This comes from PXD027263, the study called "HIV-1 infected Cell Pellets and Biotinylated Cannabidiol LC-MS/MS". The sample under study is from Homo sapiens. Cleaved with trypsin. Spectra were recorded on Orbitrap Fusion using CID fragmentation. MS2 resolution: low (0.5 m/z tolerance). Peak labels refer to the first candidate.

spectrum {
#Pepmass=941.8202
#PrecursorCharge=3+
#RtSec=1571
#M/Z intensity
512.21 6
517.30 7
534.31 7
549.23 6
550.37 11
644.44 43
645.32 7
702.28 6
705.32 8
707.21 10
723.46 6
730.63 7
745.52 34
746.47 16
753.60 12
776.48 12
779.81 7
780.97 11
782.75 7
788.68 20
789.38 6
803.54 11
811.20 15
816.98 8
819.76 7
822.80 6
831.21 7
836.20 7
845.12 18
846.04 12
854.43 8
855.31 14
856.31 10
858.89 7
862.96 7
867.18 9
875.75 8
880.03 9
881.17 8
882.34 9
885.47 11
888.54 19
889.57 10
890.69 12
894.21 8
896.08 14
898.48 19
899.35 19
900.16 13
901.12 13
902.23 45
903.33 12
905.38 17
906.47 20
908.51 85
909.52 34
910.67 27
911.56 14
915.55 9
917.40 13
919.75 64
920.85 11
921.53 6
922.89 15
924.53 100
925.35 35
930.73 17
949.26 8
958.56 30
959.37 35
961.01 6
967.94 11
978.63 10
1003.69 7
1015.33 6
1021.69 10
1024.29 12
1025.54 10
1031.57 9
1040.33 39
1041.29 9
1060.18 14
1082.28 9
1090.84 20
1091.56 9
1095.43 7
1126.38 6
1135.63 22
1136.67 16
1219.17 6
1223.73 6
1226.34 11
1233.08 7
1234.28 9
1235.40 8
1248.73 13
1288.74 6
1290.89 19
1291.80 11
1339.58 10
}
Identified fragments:
y(6)	644.44
y(7) +T	745.52
y(8) +Y	908.51
y(9) +I	1021.69
y(10) +N	1135.63
y(11) +L	1248.73
y(21)^2	1234.28
y(22)^2 +I	1290.89
b(12)^2	707.21
b(13)^2 +Y	788.68
b(14)^2 +L	845.12
b(15)^2 +N	902.23
b(16)^2 +I	958.56
b(17)^2 +Y	1040.33
b(18)^2 +T	1090.84
b(22)^2	1288.74
y(9)-H2O	1003.69
b(5)-NH3	550.37
y(6)+i	645.32
y(7)+i	746.47
y(8)+i	909.52
y(10)+i	1136.67
Candidate: ENIPLKLSEDC(cam)LYLNIYTPADLTK
Assignment confidence: 99%
Modifications: carbamidomethylation on C11; Calculated monoisotopic mass: 2822.4412 Da; Explained intensity: 34%; Backbone bonds with an ion: 10 of 23; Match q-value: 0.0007